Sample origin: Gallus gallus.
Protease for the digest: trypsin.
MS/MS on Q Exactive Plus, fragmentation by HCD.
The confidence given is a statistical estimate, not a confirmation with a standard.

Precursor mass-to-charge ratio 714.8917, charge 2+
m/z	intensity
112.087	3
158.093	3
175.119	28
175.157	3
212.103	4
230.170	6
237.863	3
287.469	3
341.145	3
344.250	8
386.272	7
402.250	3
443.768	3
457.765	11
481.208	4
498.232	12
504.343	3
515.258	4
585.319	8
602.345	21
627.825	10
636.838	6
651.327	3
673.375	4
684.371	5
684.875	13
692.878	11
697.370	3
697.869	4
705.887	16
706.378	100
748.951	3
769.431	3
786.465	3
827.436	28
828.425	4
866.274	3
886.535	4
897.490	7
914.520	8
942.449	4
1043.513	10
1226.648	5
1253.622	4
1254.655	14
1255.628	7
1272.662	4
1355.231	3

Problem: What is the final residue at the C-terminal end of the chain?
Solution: Arginine [R].

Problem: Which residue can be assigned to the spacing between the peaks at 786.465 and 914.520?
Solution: Observed 128.055, residue mass 128.059, matched to glutamine (Q).

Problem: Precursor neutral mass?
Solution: By the relation M = (m/z − 1.00728) × 2, M is 1427.769 Da.

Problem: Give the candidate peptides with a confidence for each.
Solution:
  (tmt)-RTDALQPNER (99%)

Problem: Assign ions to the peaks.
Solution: 706.378 [p-NH3++]; 827.436 [y7]; 175.119 [y1]; 602.345 [b3]; 705.887 [p-H2O++]; 1254.655 [b9]; 498.232 [y4-NH3]; 457.765 [b6++]; 1043.513 [y9]; 627.825 [b9++]; 585.319 [b3-NH3]; 914.520 [b6]; 386.272 [b1]; 897.490 [b6-NH3]; 230.170 [tag ion]; 942.449 [y8]; 515.258 [y4]; 673.375 [b4]; 212.103 [internal PN]; 341.145 [internal PNE]; 158.093 [y1-NH3]; 786.465 [b5]; 769.431 [b5-NH3]; 112.087 [immonium R-NH3]

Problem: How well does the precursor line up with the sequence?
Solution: m/z calculated: 714.8915. Resulting error: +0.3 ppm.

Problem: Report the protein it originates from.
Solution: Golgi membrane protein 1 (GOLM1, A0A8V0Y0Y4), residues 201 to 210.